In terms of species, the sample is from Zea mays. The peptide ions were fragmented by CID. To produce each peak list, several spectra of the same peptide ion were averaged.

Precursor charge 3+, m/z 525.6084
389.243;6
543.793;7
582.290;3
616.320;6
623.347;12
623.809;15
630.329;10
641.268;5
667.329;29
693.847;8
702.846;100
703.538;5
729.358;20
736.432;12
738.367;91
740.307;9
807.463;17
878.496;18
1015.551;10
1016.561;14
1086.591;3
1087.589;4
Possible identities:
  VAASC(cam)AHAALSFLTR | 99%
Mods: carbamidomethylation on C5; Chemical formula: C68H111N21O20S; Calculated monoisotopic mass: 1573.8035 Da; Intensity explained: 86%; Cleavages seen: 11 of 14; Order not shown by the fragments: S11-F12, L13-R15
Identified fragments: 702.85 is y13++ | 738.37 is y14++ | 667.33 is y12++ | 729.36 is y14-H2O++ | 878.50 is y8 | 807.46 is y7 | 623.81 is y11++ | 623.35 is y5 | 736.43 is y6 | 1015.55 is y9 | 693.85 is y13-H2O++ | 543.79 is y10++ | 389.24 is y3 | 1086.59 is y10